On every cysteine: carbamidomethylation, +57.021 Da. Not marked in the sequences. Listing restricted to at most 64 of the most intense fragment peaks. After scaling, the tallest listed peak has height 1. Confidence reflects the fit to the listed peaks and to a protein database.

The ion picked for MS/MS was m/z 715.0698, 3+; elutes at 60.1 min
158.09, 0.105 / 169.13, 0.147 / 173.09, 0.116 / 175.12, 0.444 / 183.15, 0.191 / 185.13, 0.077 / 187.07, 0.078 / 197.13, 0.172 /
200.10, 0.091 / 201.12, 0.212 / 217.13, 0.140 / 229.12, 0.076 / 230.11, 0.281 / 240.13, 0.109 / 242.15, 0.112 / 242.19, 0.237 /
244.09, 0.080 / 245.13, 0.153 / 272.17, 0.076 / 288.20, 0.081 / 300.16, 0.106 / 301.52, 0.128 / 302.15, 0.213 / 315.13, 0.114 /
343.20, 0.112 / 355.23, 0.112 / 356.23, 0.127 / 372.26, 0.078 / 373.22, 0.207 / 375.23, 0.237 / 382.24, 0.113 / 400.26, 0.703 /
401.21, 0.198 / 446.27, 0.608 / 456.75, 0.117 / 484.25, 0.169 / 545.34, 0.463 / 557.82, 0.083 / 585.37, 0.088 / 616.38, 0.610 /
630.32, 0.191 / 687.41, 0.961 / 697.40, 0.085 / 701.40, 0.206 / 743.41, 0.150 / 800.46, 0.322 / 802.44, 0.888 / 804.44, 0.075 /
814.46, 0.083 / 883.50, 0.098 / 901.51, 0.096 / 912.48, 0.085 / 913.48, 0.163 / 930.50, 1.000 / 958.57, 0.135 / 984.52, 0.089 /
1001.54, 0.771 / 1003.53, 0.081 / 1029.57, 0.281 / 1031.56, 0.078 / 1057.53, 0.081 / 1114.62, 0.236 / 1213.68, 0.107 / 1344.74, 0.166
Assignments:
mz,ion
175.12,y1 +R
288.20,y2 +L
375.23,y3 +S
446.27,y4 +A
545.34,y5 +V
616.38,y6 +A
687.41,y7 +A
802.44,y8 +D
930.50,y9 +Q
1001.54,y10 +A
1114.62,y11 +L
557.82,y11^2
400.26,b4
701.40,b7 +PFG
800.46,b8 +V
901.51,b9 +T
1029.57,b10 +Q
1213.68,b12 +LA
158.09,y1-NH3
912.48,y9-H2O
913.48,y9-NH3
456.75,y9-H2O^2
984.52,y10-NH3
382.24,b4-H2O
883.50,b9-H2O
372.26,a4
169.13,int(VP-CO)
173.09,int(TA)
185.13,int(LA)
187.07,int(DA)
197.13,int(VP)
200.10,int(AQ)
201.12,int(VT)
217.13,int(PF-CO)
230.11,int(TQ)
242.15,int(QL)
244.09,int(QD)
245.13,int(PF)
302.15,int(PFG)
315.13,int(AQD)
343.20,int(TQL)
630.32,int(PFGVTQ)
Peptide matches:
* KTAVPFGVTQLAQDAAVASLR - 99%
PTMs: none
Monoisotopic mass: 2142.1797 Da
Share of listed intensity explained: 80%
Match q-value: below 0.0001
Source protein: Aromatic amino acid aminotransferase (hisC, A0ABY6I8B5)
Position in protein: 247-267
Measured neutral mass: 2142.188 Da
Order taken from the database: K1-V4, P5-G7

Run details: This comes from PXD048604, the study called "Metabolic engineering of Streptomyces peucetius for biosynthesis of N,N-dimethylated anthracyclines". Organism of origin: Streptomyces peucetius subsp. caesius. Enzyme used for proteolysis: trypsin. The peptide ions were fragmented by HCD; the mass spectrometer was Q Exactive HF.